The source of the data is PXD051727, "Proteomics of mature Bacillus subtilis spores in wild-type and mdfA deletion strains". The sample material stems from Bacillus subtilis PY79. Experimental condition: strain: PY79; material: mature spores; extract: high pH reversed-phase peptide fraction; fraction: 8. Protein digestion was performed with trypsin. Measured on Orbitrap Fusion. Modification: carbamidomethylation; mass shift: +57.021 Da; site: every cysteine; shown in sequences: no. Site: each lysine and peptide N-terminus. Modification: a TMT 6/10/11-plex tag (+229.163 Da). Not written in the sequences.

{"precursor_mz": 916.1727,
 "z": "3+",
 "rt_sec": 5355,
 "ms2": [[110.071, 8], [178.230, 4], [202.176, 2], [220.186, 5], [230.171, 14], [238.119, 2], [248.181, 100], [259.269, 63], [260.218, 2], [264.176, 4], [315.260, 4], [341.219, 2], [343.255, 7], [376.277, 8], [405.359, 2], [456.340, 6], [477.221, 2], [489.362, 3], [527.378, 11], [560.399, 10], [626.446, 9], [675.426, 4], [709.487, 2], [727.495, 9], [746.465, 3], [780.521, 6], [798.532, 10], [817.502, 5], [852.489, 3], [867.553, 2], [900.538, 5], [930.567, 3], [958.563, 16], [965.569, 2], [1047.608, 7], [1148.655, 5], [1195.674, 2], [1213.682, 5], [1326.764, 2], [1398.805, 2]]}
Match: ILAVTACPTGIAHTFM(ox)AADALK 99%
Elemental formula: C117[13C]8H206N28[15N]2O34S2
Mass error: -0.0 ppm
Matched intensity: 46%
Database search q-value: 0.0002
Organism: Bacillus subtilis
Order not shown by the fragments: P8-G10, A12-M16
Marked peaks: 110.07 immonium H; 230.17 whole tag; 315.26 a1; 343.26 b1; 376.28 y1; 456.34 b2; 489.36 y2; 527.38 b3; 560.40 y3; 626.45 b4; 675.43 y4; 709.49 b5-H2O; 727.50 b5; 746.47 y5; 780.52 b6-H2O; 798.53 b6; 817.50 y6; 900.54 y7-CH4SO; 930.57 a7; 958.56 b7; 1047.61 y8-CH4SO; 1148.66 y9-CH4SO; 1195.67 b10-H2O; 1213.68 b10; 1326.76 b11